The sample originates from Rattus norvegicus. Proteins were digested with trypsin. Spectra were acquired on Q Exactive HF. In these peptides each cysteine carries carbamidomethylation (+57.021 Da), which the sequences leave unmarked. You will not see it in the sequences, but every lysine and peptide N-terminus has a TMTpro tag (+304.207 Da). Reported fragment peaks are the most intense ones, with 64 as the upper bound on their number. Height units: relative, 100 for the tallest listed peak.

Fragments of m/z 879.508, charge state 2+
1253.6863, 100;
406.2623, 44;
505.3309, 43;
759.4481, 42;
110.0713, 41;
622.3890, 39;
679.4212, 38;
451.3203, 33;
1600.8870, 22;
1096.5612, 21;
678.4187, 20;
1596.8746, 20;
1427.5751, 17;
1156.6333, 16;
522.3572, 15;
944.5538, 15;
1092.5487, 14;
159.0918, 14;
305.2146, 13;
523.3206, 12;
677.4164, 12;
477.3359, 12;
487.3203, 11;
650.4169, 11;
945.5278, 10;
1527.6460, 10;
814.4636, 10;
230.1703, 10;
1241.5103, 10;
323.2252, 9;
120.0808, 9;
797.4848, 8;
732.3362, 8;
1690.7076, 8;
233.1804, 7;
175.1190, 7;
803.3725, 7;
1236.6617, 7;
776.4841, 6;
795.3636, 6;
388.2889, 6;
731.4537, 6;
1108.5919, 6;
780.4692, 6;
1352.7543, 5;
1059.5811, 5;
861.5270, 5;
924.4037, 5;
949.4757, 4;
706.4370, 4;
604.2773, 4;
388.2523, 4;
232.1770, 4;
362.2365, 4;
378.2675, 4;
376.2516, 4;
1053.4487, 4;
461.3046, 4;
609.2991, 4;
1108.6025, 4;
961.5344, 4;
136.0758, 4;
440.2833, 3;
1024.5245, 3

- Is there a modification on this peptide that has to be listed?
  The answer is no.

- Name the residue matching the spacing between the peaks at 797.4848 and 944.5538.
  Measured gap 147.0690 versus residue mass 147.0684: a match to phenylalanine (F).

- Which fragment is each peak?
  120.0808 = imm F; 305.2146 = intact tag; 378.2675 = a1; 406.2623 = b1; 451.3203 = y1; 477.3359 = a2; 487.3203 = b2-H2O; 505.3309 = b2; 522.3572 = y2; 604.2773 = int PPDFF; 650.4169 = y3; 732.3362 = int PPDFFQ; 797.4848 = y4; 814.4636 = b5; 944.5538 = y5; 961.5344 = b6; 1059.5811 = y6; 1108.6025 = b7; 1156.6333 = y7; 1236.6617 = b8; 1253.6863 = y8; 1352.7543 = y9

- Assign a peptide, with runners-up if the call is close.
  TVPPDFFQAK (confident)

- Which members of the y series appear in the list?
  y1, y2, y3, y4, y5, y6, y7, y8 and y9.